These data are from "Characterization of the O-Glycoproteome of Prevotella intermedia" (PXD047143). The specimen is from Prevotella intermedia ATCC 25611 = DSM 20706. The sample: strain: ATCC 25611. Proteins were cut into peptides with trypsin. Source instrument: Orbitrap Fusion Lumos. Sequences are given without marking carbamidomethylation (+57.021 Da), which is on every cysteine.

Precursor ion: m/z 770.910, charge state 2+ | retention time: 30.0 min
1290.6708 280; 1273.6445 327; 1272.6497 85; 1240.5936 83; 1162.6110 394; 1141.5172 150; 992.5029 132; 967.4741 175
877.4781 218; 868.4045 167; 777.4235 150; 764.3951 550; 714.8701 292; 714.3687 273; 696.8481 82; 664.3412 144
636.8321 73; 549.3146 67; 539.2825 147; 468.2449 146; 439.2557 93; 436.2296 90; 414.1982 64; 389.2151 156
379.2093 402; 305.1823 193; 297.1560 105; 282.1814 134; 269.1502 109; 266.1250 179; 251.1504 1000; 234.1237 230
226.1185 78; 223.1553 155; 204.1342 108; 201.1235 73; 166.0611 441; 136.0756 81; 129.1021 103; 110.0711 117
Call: IHQGIDLPQAYTGK
Est. probability: 99%
Modifications: none | Molecular formula: C69H109N19O21 | Monoisotopic mass: 1539.8045 Da | Share of listed intensity explained: 79% | Bonds covered: 11 of 13 | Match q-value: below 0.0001 | Neutral mass: 1539.805 Da | Order taken from the database: P8-Q9, G13-K14
Peak labels: 204.1342 -> y2+ | 305.1823 -> y3+ | 468.2449 -> y4+ | 539.2825 -> y5+ | 764.3951 -> y7+ | 877.4781 -> y8+ | 992.5029 -> y9+ | 1162.6110 -> y11+ | 1290.6708 -> y12+ | 714.3687 -> y13++ | 251.1504 -> b2+ | 379.2093 -> b3+ | 436.2296 -> b4+ | 549.3146 -> b5+ | 664.3412 -> b6+ | 777.4235 -> b7+ | 389.2151 -> b7++ | 129.1021 -> y1-H2O+ | 1272.6497 -> y12-H2O+ | 1273.6445 -> y12-NH3+ | 636.8321 -> y12-H2O++ | 223.1553 -> a2+ | 226.1185 -> int. PQ | 266.1250 -> int. HQ | 297.1560 -> int. PQA | 414.1982 -> int. QGID | 439.2557 -> int. IDLP | 110.0711 -> imm. H | 136.0756 -> imm. Y | 714.8701 -> y13++ isotope